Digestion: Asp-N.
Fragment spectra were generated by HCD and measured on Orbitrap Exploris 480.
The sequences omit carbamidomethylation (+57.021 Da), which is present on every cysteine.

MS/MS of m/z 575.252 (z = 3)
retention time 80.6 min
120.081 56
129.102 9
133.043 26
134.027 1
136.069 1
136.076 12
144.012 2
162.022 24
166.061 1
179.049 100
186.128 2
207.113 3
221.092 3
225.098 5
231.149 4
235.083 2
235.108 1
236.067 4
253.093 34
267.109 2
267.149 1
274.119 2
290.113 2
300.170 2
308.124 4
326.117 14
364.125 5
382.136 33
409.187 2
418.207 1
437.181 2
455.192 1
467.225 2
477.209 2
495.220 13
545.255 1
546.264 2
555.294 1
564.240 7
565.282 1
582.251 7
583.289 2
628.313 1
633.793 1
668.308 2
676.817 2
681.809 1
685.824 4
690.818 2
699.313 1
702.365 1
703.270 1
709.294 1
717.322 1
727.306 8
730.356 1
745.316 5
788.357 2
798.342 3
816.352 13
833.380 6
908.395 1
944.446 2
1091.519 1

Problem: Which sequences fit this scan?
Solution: DHEISYAKYGSFFC
Posterior probability: 99%

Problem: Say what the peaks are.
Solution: 179.049 = y1, 120.081 = imm F, 253.093 = b2, 382.136 = b3, 133.043 = imm C(cam), 326.117 = y2, 495.220 = b4, 816.352 = b7, 136.076 = imm Y, 727.306 = b6-H2O, 564.240 = b5-H2O, 582.251 = b5, 745.316 = b6, 225.098 = a2, 364.125 = b3-H2O, 308.124 = internal YGS, 798.342 = b7-H2O, 221.092 = internal YG, 207.113 = internal YA-CO, 467.225 = a4, 290.113 = internal YGS-H2O, 235.083 = b2-H2O, 477.209 = b4-H2O, 944.446 = b8, 690.818 = b12-H2O^2+, 788.357 = a7, 267.109 = internal HE, 717.322 = a6, 455.192 = internal YGSF, 235.108 = internal YA, 545.255 = b9-H2O^2+, 908.395 = y7

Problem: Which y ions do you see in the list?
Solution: y1, y2 and y7.